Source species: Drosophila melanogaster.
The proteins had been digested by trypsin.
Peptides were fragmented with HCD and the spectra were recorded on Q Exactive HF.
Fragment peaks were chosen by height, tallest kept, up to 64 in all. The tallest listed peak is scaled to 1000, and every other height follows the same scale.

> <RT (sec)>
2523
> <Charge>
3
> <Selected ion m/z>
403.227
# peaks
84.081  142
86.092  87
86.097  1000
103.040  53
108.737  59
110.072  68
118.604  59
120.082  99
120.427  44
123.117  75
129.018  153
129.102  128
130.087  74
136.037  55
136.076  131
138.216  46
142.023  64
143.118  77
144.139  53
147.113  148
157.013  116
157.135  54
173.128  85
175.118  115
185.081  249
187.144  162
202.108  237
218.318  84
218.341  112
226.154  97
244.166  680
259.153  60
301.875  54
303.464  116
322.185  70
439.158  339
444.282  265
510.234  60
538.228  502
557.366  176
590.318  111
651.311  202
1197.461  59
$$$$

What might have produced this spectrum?
ADHDVIISLPK
Assignment confidence: confident

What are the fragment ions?
84.081: imm K-NH3
86.097: imm L/I
110.072: imm H
129.102: y1-H2O
130.087: y1-NH3
147.113: y1
226.154: y2-H2O
244.166: y2
439.158: b4
444.282: y4
510.234: a5
538.228: b5
557.366: y5
651.311: b6

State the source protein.
Dodeca-satellite-binding protein 1, isoform A (Dp1, Q7KN75), residues 1101 to 1111.

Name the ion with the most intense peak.
The ion imm L/I gives the peak at m/z 86.097; it corresponds to the immonium ion of leucine or isoleucine.